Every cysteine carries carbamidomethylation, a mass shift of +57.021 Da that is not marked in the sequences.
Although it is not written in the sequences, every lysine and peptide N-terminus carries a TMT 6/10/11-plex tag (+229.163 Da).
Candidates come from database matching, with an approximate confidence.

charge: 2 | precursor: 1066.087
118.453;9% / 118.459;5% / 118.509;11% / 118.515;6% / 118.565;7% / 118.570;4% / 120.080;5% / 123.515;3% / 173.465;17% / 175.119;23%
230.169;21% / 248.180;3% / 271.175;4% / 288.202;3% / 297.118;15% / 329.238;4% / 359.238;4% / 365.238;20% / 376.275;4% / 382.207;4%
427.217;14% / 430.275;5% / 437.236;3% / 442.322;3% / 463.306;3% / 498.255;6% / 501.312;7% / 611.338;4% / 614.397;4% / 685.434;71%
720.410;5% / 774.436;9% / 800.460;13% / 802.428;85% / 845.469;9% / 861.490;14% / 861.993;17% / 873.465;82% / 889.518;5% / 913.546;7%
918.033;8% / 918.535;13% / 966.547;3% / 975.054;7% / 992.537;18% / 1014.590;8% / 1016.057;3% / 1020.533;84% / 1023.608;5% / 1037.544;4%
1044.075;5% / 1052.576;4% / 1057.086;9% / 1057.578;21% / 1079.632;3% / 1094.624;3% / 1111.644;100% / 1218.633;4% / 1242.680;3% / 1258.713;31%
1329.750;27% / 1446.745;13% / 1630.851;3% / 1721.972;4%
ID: QAN(-17.03)LYAFPTIDALAAALR (40%); or Q(-17.03)ANLYAFPTIDALAAALR (35%)
Positional isomers that this scan does not fully resolve.
Observed mass: 2130.159 Da
Fragment matches under the best match: y1 175.119, y2 288.202, y3 359.238, y4 430.275, y5 501.312, y6 614.397, y7 685.434, y8 800.460, y9 913.546, y10 1014.590, y11 1111.644, y12 1258.713, y13 1329.750, b5 802.428, b6 873.465, b7 1020.533, b9 1218.633, b11 1446.745, b13 1630.851, y2-NH3 271.175, y11-NH3 1094.624, a5 774.436, a6 845.469, a7 992.537, precursor-H2O(2+) 1057.086, precursor-NH3(2+) 1057.578, int. PTID 427.217, int. PTIDA 498.255, int. PTIDAL 611.338, immonium F 120.080, tag ion 230.169

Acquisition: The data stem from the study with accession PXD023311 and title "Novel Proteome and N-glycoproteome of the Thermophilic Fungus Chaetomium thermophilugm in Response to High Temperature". organism=Thermochaetoides thermophila. Recorded for this sample: strain: CGMCC 3.17990; material: mycelium; medium: CCM medium; time: 3 days growth; temperature: 30, 50 and 55 °C mixed in one TMT set; fraction: 16. Digestion of the proteins employed trypsin. Which instrument and fragmentation? Q Exactive Plus and HCD.